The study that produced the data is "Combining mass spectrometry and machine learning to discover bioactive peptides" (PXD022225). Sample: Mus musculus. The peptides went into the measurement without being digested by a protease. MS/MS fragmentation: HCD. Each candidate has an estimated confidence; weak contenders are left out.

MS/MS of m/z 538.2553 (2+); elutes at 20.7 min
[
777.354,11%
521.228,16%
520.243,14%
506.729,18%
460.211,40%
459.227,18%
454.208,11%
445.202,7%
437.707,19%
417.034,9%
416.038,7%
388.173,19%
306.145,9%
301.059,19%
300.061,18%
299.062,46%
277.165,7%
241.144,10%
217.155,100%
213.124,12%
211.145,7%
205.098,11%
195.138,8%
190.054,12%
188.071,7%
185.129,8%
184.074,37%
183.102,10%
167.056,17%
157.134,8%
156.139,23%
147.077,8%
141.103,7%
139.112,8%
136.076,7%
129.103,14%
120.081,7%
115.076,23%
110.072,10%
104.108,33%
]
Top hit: APHTPHETW, probability 0.90
Elemental formula: C49H66N14O14
Calculated monoisotopic mass: 1074.4883 Da
Error: +7.2 ppm
Intensity explained: 8%
Protein's organism: Mus musculus
Peaks accounted for:
| m/z | ion |
|---|---|
| 205.10 | y(1) |
| 454.21 | y(7) 2+ |
| 110.07 | immonium H |
| 306.15 | y(2) |
| 445.20 | y(7)-H2O 2+ |
| 141.10 | a(2) |